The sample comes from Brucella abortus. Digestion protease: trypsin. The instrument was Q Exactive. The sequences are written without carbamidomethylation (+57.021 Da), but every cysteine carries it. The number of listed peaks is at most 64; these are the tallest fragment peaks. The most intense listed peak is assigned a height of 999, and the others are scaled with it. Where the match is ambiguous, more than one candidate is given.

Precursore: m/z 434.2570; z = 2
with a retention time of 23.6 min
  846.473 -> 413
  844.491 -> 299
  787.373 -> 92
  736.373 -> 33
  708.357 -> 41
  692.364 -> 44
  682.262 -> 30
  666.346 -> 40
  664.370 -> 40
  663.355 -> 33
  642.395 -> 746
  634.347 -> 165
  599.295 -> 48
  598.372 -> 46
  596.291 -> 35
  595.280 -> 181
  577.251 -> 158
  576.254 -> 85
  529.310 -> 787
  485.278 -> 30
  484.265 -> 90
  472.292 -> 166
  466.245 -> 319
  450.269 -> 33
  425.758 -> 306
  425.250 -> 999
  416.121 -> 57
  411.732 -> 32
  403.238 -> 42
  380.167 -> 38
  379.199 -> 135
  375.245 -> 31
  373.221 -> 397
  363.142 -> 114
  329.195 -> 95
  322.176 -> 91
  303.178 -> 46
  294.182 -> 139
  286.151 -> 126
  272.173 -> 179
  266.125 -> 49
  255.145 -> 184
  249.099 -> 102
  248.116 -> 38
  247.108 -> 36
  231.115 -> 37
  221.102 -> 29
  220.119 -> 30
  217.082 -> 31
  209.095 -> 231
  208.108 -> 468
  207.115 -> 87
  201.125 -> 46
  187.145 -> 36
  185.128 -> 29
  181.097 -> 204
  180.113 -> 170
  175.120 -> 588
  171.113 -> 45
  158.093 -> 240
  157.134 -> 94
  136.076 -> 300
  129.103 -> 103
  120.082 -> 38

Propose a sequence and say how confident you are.
QPLGVTPR, probability 0.99

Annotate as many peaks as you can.
175.12 → y1
272.17 → y2
373.22 → y3
472.29 → y4
529.31 → y5
642.40 → y6
158.09 → y1-NH3
255.15 → y2-NH3
208.11 → b2-H2O
209.10 → b2-NH3
322.18 → b3-NH3
379.20 → b4-NH3
425.25 → prec-H2O++
171.11 → internal LG
201.13 → internal VT

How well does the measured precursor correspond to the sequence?
theoretical_mz=434.2560; error=+2.4 ppm.

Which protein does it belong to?
Penicillin-binding protein 1A (BruAb1_0926, Q57DJ4), residues 250 to 257.

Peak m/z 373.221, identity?
The ion y3 gives the peak at m/z 373.221; it corresponds to the last 3 residues (TPR), charge 1+.

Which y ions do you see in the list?
y1, y2, y3, y4, y5 and y6.